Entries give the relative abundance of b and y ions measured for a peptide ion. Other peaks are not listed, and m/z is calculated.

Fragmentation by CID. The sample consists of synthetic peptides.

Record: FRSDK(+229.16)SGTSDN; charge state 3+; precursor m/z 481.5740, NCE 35
    248.088 50 [y2]
    304.177 30 [b2]
    335.120 20 [y3]
    391.209 10 [b3]
    432.250 130 [b5 2+]
    436.167 40 [y4]
    469.243 30 [y7 2+]
    504.277 90 [b7 2+]
    506.236 20 [b4]
    554.801 350 [b8 2+]
    570.273 50 [y9 2+]
    580.221 30 [y6]
    598.317 290 [b9 2+]
    648.323 30 [y10 2+]
    655.831 1000 [b10 2+]

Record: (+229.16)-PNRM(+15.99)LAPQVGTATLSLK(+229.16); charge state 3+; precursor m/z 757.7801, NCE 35
    376.276 400 [y1]
    489.360 400 [y2]
    576.392 1000 [y3]
    577.321 667 [b8 2+]
    623.882 133 [y10 2+]
    626.855 400 [b9 2+]
    655.366 267 [b10 2+]
    672.408 267 [y11 2+]
    689.476 467 [y4]
    705.890 267 [b11 2+]
    741.408 333 [b12 2+]
    790.524 600 [y5]
    791.932 533 [b13 2+]
    848.474 467 [b14 2+]
    861.561 333 [y6]
    891.990 467 [b15 2+]
    928.524 333 [b6]
    948.532 200 [b16 2+]
    962.608 133 [y7]
    1019.630 400 [y8]
    1025.576 133 [b7]
    1118.698 133 [y9]

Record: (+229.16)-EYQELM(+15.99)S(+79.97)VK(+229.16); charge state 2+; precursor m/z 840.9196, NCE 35
    359.213 270 [b1]
    376.276 1000 [y1]
    395.193 10 [y4 2+]
    475.344 830 [y2]
    522.276 160 [b2]
    642.343 150 [y3]
    650.335 320 [b3]
    661.817 30 [y8 2+]
    779.377 490 [b4]
    789.378 110 [y4]
    892.461 380 [b5]
    902.462 140 [y5]
    1031.505 30 [y6]
    1039.497 170 [b6]
    1159.563 20 [y7]
    1206.495 50 [b7]
    1305.564 20 [b8]
    1322.626 150 [y8]

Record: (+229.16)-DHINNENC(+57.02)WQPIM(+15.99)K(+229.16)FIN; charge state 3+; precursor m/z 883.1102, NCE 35
    345.197 70 [b1]
    476.738 30 [b6 2+]
    482.256 10 [b2]
    533.759 30 [b7 2+]
    554.325 120 [y7 2+]
    595.340 50 [b3]
    613.775 170 [b8 2+]
    618.355 30 [y8 2+]
    706.814 120 [b9 2+]
    709.383 20 [b4]
    711.394 20 [y9 2+]
    750.471 40 [y4]
    770.844 1000 [b10 2+]
    819.370 30 [b11 2+]
    823.426 30 [b5]
    848.431 100 [y11 2+]
    875.912 20 [b12 2+]
    897.507 40 [y5]
    949.430 50 [b13 2+]
    952.469 30 [b6]
    969.974 10 [y13 2+]
    1010.591 20 [y6]
    1026.995 30 [y14 2+]
    1066.511 60 [b7]
    1107.643 480 [y7]
    1128.059 30 [b14 2+]
    1152.067 10 [y16 2+]
    1201.593 20 [b15 2+]
    1226.542 30 [b8]
    1235.702 70 [y8]
    1412.621 40 [b9]
    1421.781 30 [y9]
    1540.680 100 [b10]

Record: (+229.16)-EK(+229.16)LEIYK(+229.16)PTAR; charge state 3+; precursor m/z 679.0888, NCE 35
    359.213 222 [b1]
    401.261 222 [y5 2+]
    415.281 222 [b3 2+]
    444.257 333 [y4]
    479.802 889 [b4 2+]
    536.344 333 [b5 2+]
    539.335 667 [y7 2+]
    603.856 222 [y8 2+]
    617.876 333 [b6 2+]
    660.398 667 [y9 2+]
    796.505 778 [b7 2+]
    801.514 222 [y5]
    839.027 333 [y10 2+]
    845.031 111 [b8 2+]
    895.555 333 [b9 2+]
    931.074 1000 [b10 2+]
    958.597 333 [b4]
    964.578 333 [y6]
    1077.662 222 [y7]

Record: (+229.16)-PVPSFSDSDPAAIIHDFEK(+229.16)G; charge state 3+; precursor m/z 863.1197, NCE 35
    327.223 10 [b1]
    355.208 10 [y4 2+]
    426.291 320 [b2]
    433.297 120 [y2]
    481.251 220 [y6 2+]
    537.793 40 [y7 2+]
    562.340 90 [y3]
    594.335 80 [y8 2+]
    610.376 40 [b4]
    629.853 220 [y9 2+]
    665.372 220 [y10 2+]
    709.408 330 [y4]
    713.898 1000 [y11 2+]
    757.445 170 [b5]
    771.412 60 [y12 2+]
    814.928 190 [y13 2+]
    824.435 430 [y5]
    844.477 60 [b6]
    882.462 40 [b15 2+]
    915.957 10 [y15 2+]
    939.975 20 [b16 2+]
    959.504 100 [b7]
    961.494 570 [y6]
    1013.510 30 [b17 2+]
    1046.536 30 [b8]
    1074.578 230 [y7]
    1078.031 80 [b18 2+]
    1081.534 80 [y18 2+]
    1131.068 40 [y19 2+]
    1161.562 560 [b9]
    1187.662 60 [y8]
    1258.699 20 [y9]
    1329.652 30 [b11]
    1400.690 60 [b12]
    1426.789 20 [y11]
    1513.774 30 [b13]
    1626.858 20 [b14]
    1628.848 110 [y13]

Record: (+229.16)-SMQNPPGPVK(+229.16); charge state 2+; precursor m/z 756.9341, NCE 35
    317.202 50 [b1]
    363.739 10 [y5 2+]
    376.276 190 [y1]
    412.266 70 [y6 2+]
    448.243 100 [b2]
    475.344 30 [y2]
    533.316 30 [y8 2+]
    572.397 120 [y3]
    576.301 270 [b3]
    629.418 260 [y4]
    690.344 960 [b4]
    726.471 440 [y5]
    787.397 130 [b5]
    823.524 1000 [y6]
    937.567 110 [y7]
    941.471 70 [b7]
    1065.625 30 [y8]
    1137.592 110 [b9]
    1196.666 30 [y9]

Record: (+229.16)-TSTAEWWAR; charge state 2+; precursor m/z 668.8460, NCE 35
    246.156 20 [y2]
    331.218 100 [b1]
    374.182 10 [y5 2+]
    418.250 60 [b2]
    432.235 50 [y3]
    519.298 80 [b3]
    590.335 220 [b4]
    618.315 890 [y4]
    719.377 1000 [b5]
    747.357 60 [y5]
    818.394 100 [y6]
    905.457 460 [b6]
    919.442 110 [y7]
    1006.474 280 [y8]
    1091.536 170 [b7]
    1162.573 220 [b8]

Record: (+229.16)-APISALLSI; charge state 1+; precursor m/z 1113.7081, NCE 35
    398.260 20 [b2]
    511.344 120 [b3]
    598.376 190 [b4]
    669.413 350 [b5]
    782.497 730 [b6]
    813.508 820 [y8]
    895.581 1000 [b7]
    982.613 590 [b8]